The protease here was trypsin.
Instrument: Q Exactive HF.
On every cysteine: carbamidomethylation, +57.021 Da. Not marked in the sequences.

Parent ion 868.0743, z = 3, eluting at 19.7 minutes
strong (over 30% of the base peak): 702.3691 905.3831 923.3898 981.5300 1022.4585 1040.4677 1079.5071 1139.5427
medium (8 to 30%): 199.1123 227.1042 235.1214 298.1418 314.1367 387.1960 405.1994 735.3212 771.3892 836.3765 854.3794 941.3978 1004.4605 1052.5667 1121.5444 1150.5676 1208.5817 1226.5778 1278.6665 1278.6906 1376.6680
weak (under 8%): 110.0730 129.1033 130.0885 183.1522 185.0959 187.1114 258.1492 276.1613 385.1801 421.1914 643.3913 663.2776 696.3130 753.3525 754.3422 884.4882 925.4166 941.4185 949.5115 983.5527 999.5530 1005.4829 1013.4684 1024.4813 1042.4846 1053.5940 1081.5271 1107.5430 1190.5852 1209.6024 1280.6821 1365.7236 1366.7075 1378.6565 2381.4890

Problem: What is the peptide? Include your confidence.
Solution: HPDASSTGTSVVSPEAPLS[Phospho]PSIEEK 99%

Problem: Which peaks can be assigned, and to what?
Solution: {"110.0730": "imm(H)", "129.1033": "y1-H2O", "130.0885": "y1-NH3", "227.1042": "int. PE", "235.1214": "b2", "258.1492": "y2-H2O", "298.1418": "int. PEA", "314.1367": "int. SPE", "405.1994": "y3", "421.1914": "b4", "702.3691": "y6", "753.3525": "b16-H2O(2+)", "771.3892": "y7-H3PO4", "854.3794": "b9", "884.4882": "y8-H3PO4", "923.3898": "b10-H2O", "941.3978": "b10", "981.5300": "y9-H3PO4", "1004.4605": "y19(2+)", "1022.4585": "b11-H2O", "1040.4677": "b11", "1052.5667": "y10-H3PO4", "1079.5071": "y9", "1121.5444": "b12-H2O", "1139.5427": "b12", "1226.5778": "b13", "1278.6665": "y12-H3PO4"}

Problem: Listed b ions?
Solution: b2, b4, b9, b10, b11, b12 and b13.

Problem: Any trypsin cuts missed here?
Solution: No site was missed.

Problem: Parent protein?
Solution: NCK-associated protein 5 (Nckap5, E9QAE1), residues 1414 to 1438.